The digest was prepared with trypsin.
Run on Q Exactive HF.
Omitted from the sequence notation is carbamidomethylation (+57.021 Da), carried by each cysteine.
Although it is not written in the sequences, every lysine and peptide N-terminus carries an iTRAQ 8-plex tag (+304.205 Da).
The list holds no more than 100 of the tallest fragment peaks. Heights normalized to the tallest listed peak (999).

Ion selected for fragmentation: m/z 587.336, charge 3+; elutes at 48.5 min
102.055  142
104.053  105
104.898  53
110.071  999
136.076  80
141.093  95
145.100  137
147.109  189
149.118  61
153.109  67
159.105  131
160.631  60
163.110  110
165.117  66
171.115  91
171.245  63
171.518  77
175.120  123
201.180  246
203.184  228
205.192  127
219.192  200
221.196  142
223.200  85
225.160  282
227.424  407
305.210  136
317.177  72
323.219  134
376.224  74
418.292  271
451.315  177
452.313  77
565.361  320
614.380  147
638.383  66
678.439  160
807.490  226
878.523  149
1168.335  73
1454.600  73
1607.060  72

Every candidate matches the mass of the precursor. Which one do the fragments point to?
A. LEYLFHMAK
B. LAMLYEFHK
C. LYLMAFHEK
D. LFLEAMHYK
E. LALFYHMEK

D fits best. Counting the matched b and y ions gives 2 for A, 2 for B, 2 for C, 8 for D and 2 for E.

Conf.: 0.99
Interpreted peaks: y1 451.315 | y2 614.380 | y3^2 376.224 | b1 418.292 | b2 565.361 | b3 678.439 | b4 807.490 | b5 878.523 | immonium E 102.055 | immonium M 104.053 | immonium H 110.071 | immonium Y 136.076 | cleaved tag 305.210